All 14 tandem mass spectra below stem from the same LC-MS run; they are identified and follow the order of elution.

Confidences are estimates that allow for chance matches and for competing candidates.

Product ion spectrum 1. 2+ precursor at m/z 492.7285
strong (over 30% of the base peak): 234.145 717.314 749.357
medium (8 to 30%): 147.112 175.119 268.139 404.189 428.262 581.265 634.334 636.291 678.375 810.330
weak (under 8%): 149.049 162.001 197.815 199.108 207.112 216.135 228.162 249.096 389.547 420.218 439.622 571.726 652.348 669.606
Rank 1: [-17.0265]-QRPTDNDR
ID confidence: 0.90
Bonds covered: 3 of 7
Fragment matches: 175.119 (y1), 268.139 (b2), 404.189 (y3), 581.265 (b5), 717.314 (y6), 810.330 (b7)

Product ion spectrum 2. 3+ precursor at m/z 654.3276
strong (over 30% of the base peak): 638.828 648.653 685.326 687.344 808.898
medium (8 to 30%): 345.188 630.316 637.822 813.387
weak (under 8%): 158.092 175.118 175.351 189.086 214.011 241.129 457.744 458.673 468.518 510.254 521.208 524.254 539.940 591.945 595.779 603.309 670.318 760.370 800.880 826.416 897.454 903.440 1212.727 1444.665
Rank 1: STRPQDAGPHARPPSSSGR
ID confidence: 0.99
Bonds covered: 9 of 18
Fragment matches: 158.092 (y1-17), 175.118 (y1), 189.086 (b2), 345.188 (b3), 457.744 (y9^2), 524.254 (b10^2), 603.309 (y12^2), 630.316 (y13-17^2), 637.822 (b12^2), 638.828 (y13^2), 648.653 (prec-17^3), 670.318 (y7-17), 685.326 (b6), 687.344 (y7), 760.370 (y15^2), 808.898 (y16^2), 813.387 (b8), 826.416 (y8-17), 897.454 (y9-17)

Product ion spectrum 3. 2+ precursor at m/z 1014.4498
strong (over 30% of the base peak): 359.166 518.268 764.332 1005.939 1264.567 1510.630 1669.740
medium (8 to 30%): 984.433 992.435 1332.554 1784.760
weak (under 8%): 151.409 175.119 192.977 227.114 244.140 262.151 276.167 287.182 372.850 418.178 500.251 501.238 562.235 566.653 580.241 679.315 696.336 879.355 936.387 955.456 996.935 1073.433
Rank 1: SRDHTVSATHGDMDQNTR
ID confidence: 0.99
Bonds covered: 10 of 17
Fragment matches: 175.119 (y1), 227.114 (b2-17), 244.140 (b2), 276.167 (y2), 359.166 (b3), 500.251 (y4-18), 501.238 (y4-17), 518.268 (y4), 580.241 (b5-17), 679.315 (b6-17), 696.336 (b6), 764.332 (y6), 879.355 (y7), 936.387 (y8), 955.456 (b9), 1005.939 (prec-17^2), 1073.433 (y9), 1264.567 (b12), 1332.554 (y12), 1510.630 (b14), 1669.740 (y15), 1784.760 (y16)

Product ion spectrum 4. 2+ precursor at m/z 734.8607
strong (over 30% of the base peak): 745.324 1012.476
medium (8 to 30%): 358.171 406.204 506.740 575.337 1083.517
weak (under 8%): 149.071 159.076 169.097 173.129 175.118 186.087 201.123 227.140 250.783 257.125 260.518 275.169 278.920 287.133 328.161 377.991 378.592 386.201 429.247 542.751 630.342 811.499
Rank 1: VTGQAPAVSHDSSGR
ID confidence: 0.90
Bonds covered: 6 of 14
Fragment matches: 159.076 (int. TG), 169.097 (int. AP), 173.129 (a2), 175.118 (y1), 186.087 (int. GQ), 201.123 (b2), 257.125 (int. GQA), 287.133 (int. TGQ), 358.171 (int. TGQA), 386.201 (b4), 406.204 (y4), 506.740 (y10^2), 745.324 (y7), 1012.476 (y10), 1083.517 (y11)

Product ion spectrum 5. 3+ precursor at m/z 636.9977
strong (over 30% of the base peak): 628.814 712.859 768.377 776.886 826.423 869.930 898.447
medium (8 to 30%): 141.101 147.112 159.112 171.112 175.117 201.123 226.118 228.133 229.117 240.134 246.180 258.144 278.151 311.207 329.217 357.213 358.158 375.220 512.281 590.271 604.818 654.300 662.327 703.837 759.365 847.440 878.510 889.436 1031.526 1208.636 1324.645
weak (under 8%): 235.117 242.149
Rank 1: LGSVQTDNTDRPIHEVK
ID confidence: 0.99
Bonds covered: 12 of 16
Fragment matches: 147.112 (y1), 171.112 (b2), 201.123 (int. EV-28), 228.133 (int. VQ), 229.117 (int. EV), 240.134 (b3-18), 246.180 (y2), 258.144 (b3), 329.217 (a4), 357.213 (b4), 375.220 (y3), 512.281 (y4), 604.818 (y10^2), 662.327 (y11^2), 712.859 (y12^2), 759.365 (b14-17^2), 768.377 (y13-17^2), 776.886 (y13^2), 826.423 (y14^2), 869.930 (y15^2), 878.510 (y7), 889.436 (y16-18^2), 898.447 (y16^2), 1208.636 (y10)

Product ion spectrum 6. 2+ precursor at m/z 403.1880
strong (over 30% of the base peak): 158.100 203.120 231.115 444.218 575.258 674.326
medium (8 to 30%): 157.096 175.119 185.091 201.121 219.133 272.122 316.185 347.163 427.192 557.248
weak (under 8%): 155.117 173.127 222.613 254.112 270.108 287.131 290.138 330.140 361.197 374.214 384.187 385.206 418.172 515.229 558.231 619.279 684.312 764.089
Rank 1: MVMPGDR
ID confidence: 0.99
Bonds covered: 5 of 6
Fragment matches: 175.119 (y1), 203.120 (a2), 222.613 (y4^2), 231.115 (b2), 270.108 (int. PGD), 330.140 (y3-17), 347.163 (y3), 427.192 (y4-17), 444.218 (y4), 557.248 (y5-18), 558.231 (y5-17), 575.258 (y5), 674.326 (y6)

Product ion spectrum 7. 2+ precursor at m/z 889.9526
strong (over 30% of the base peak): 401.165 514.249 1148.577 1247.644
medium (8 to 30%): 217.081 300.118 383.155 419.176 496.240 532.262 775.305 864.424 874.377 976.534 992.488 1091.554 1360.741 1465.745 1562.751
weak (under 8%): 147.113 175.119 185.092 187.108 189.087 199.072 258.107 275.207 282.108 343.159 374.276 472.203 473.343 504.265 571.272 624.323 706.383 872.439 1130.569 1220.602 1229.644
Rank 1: DTTTIVGDGSTEEVVKK
ID confidence: 0.99
Bonds covered: 10 of 16
Fragment matches: 147.113 (y1), 189.087 (a2), 199.072 (b2-18), 217.081 (b2), 275.207 (y2), 300.118 (b3-18), 374.276 (y3), 401.165 (b4-18), 419.176 (b4), 473.343 (y4), 504.265 (a5), 514.249 (b5-18), 532.262 (b5), 624.323 (y12^2), 976.534 (y9), 1091.554 (y10), 1130.569 (y11-18), 1148.577 (y11), 1229.644 (y12-18), 1247.644 (y12)

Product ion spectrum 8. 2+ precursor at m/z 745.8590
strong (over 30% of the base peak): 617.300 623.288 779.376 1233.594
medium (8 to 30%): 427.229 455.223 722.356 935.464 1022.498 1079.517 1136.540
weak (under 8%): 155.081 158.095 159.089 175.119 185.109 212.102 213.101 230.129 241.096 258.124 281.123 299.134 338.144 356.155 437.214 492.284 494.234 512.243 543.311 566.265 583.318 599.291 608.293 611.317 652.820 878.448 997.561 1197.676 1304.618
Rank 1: WAPGGSGVGVGGGGGYR
ID confidence: 0.99
Bonds covered: 12 of 16
Fragment matches: 155.081 (int. PG), 159.089 (immonium W), 175.119 (y1), 212.102 (int. PGG), 230.129 (a2), 258.124 (b2), 299.134 (int. PGGS), 356.155 (int. PGGSG), 455.223 (int. PGGSGV), 566.265 (y6), 608.293 (y15-18^2), 617.300 (y15^2), 623.288 (y7), 652.820 (y16^2), 722.356 (y8), 779.376 (y9), 878.448 (y10), 935.464 (y11), 1022.498 (y12), 1079.517 (y13), 1136.540 (y14), 1233.594 (y15), 1304.618 (y16)

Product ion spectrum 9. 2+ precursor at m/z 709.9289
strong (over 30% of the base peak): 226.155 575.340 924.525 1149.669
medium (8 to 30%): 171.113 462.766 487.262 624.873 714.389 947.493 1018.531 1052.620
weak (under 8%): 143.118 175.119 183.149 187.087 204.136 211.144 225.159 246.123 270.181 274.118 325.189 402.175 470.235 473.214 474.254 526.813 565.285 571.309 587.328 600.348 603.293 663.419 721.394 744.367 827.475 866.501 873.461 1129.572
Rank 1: VAVPKPINLPSQR
ID confidence: 0.99
Bonds covered: 9 of 12
Fragment matches: 143.118 (a2), 171.113 (b2), 175.119 (y1), 183.149 (int. PI-28), 211.144 (int. PI), 226.155 (int. PK), 270.181 (b3), 325.189 (int. PIN), 462.766 (y8^2), 470.235 (y4-17), 487.262 (y4), 526.813 (y9^2), 575.340 (y10^2), 600.348 (y5), 624.873 (y11^2), 663.419 (int. PKPINL), 714.389 (y6), 827.475 (y7), 924.525 (y8), 1052.620 (y9), 1149.669 (y10)

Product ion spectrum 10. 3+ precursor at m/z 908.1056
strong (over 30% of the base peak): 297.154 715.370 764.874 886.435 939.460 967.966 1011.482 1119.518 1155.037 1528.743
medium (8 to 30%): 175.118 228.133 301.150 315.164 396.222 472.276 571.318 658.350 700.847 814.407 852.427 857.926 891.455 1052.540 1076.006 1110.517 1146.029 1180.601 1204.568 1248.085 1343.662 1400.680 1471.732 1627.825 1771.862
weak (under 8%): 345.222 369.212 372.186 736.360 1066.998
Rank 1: LNSVASESYGSVGAGYQLSHGSPEAVR
ID confidence: 0.99
Bonds covered: 23 of 26
Fragment matches: 175.118 (y1), 228.133 (b2), 297.154 (b3-18), 301.150 (int. NSV), 315.164 (b3), 345.222 (y3), 372.186 (int. NSVA), 396.222 (b4-18), 571.318 (y5), 658.350 (y6), 700.847 (y13^2), 715.370 (y7), 736.360 (y14^2), 764.874 (y15^2), 814.407 (y16^2), 852.427 (y8), 857.926 (y17^2), 886.435 (y18^2), 939.460 (y9), 967.966 (y19^2), 1011.482 (y20^2), 1052.540 (y10), 1066.998 (y21-18^2), 1076.006 (y21^2), 1110.517 (y22-18^2), 1119.518 (y22^2), 1146.029 (y23-18^2), 1155.037 (y23^2), 1180.601 (y11), 1204.568 (y24^2), 1248.085 (y25^2), 1343.662 (y12), 1400.680 (y13), 1471.732 (y14), 1528.743 (y15), 1771.862 (y18)

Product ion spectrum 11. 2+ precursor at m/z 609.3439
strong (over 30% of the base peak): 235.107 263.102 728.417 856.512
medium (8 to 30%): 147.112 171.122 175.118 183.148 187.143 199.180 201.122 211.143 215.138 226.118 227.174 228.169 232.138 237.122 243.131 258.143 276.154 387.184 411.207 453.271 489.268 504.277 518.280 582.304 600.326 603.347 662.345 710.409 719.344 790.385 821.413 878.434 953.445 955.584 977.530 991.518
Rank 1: DFVKPLLEEK
ID confidence: 0.99
Bonds covered: 6 of 9
Fragment matches: 147.112 (y1), 183.148 (int. PL-28), 199.180 (int. LL-28), 211.143 (int. PL), 215.138 (int. LE-28), 227.174 (int. LL), 228.169 (int. VK), 235.107 (a2), 243.131 (int. LE), 258.143 (y2-18), 263.102 (b2), 276.154 (y2), 387.184 (y3-18), 453.271 (int. PLLE), 518.280 (y4), 710.409 (y6-18), 728.417 (y6), 856.512 (y7), 955.584 (y8)

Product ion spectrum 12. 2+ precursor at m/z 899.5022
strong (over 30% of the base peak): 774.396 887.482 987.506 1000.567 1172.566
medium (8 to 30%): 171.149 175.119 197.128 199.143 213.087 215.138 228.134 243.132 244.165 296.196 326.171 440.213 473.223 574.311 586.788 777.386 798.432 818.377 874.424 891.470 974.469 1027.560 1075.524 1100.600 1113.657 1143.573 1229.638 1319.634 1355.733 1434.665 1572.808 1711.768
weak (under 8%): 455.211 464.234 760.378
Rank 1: LTVEQNIIIPNVETSK
ID confidence: 0.90
Bonds covered: 6 of 15
Fragment matches: 197.128 (b2-18), 215.138 (b2), 296.196 (b3-18), 440.213 (int. PNVE), 464.234 (y4), 774.396 (y7), 798.432 (b7), 887.482 (y8), 1000.567 (y9), 1113.657 (y10)

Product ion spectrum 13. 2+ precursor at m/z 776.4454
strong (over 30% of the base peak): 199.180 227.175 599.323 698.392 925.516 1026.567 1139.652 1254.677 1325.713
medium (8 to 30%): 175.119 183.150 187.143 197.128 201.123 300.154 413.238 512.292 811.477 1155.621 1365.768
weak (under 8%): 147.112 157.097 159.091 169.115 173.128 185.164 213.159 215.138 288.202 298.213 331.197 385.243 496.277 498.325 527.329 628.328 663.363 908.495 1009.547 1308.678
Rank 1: LIADLTNLVSSHIR
ID confidence: 0.99
Bonds covered: 11 of 13
Fragment matches: 175.119 (y1), 185.164 (int. LV-28), 187.143 (int. LT-28), 197.128 (int. LT-18), 199.180 (a2), 213.159 (int. LV), 215.138 (int. LT), 227.175 (b2), 288.202 (y2), 298.213 (b3), 300.154 (int. IAD), 385.243 (a4), 413.238 (b4), 512.292 (y4), 599.323 (y5), 663.363 (y12^2), 698.392 (y6), 811.477 (y7), 908.495 (y8-17), 925.516 (y8), 1009.547 (y9-17), 1026.567 (y9), 1139.652 (y10), 1254.677 (y11), 1308.678 (y12-17), 1325.713 (y12)

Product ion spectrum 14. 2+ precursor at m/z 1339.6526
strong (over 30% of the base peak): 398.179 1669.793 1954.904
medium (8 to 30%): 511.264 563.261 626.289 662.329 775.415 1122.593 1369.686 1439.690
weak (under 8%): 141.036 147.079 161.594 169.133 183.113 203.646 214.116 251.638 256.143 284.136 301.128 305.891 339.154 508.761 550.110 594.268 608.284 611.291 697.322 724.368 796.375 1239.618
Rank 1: VNPWNIDAVTEAMDYALIVSEAEK
ID confidence: 0.90
Bonds covered: 9 of 23; Protein match: Alpha,alpha-trehalose-phosphate synthase [UDP-forming] 5 (TPS5, O23617); Protein positions: 494-517
Fragment matches: 214.116 (b2), 256.143 (int. PW-28), 284.136 (int. PW), 301.128 (int. WN), 398.179 (int. NPW), 511.264 (int. PWNI), 563.261 (y5), 594.268 (b5-17), 611.291 (b5), 626.289 (int. PWNID), 662.329 (y6), 697.322 (int. PWNIDA), 724.368 (b6), 775.415 (y7), 1122.593 (y10), 1439.690 (y13), 1669.793 (y15), 1954.904 (y18)

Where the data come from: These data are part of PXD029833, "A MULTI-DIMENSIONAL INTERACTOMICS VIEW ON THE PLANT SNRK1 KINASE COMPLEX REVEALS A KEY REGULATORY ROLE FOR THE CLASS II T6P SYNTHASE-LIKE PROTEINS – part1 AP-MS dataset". Organism: Arabidopsis thaliana. Digestion of the proteins employed trypsin.